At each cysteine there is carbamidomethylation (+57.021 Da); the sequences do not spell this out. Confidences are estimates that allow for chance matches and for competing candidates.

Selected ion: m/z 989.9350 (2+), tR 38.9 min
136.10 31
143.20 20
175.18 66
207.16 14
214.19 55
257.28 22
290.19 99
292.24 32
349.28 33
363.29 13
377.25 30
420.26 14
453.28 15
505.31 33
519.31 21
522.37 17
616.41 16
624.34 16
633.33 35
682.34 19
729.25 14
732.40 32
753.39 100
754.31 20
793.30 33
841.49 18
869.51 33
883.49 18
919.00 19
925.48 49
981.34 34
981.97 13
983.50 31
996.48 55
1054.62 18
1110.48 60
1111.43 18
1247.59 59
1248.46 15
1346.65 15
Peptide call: AAAYQQVHNAGDAYNDDR
Confidence: firm
Next best: n/a
Mods: none; Elemental formula: C82H119N27O31; Theoretical neutral mass: 1977.8565 Da; Intensity explained: 85%; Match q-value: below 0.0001; Protein's organism: Salmonella phage; Observed mass: 1977.855 Da
Fragment assignments: immonium Y 136.10, b2 143.20, y1 175.18, b3 214.19, y2 290.19, a4 349.28, b4 377.25, b5 505.31, y4 519.31, b6-NH3 616.41, y11 2+ 624.34, b6 633.33, y5 682.34, b7 732.40, y6 753.39, y6 isotope 754.31, a8 841.49, b8 869.51, y15 2+ 883.49, y16 2+ 919.00, y8 925.48, prec-H2O 2+ 981.34, b9 983.50, y9 996.48, b10 1054.62, y10 1110.48, y10 isotope 1111.43, y11 1247.59, y11 isotope 1248.46, y12 1346.65

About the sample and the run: The sample was taken from Salmonella phage SPN3US. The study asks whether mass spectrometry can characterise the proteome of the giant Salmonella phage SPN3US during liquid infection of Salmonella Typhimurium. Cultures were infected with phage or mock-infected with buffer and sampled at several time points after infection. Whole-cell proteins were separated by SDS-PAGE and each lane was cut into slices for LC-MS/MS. Conditions of this sample: material: cells; medium: M9CA medium with glucose. Protease for the digest: trypsin. For these measurements the instrument was Orbitrap Fusion Lumos. Low-resolution MS/MS; allow 0.5 m/z on fragment masses.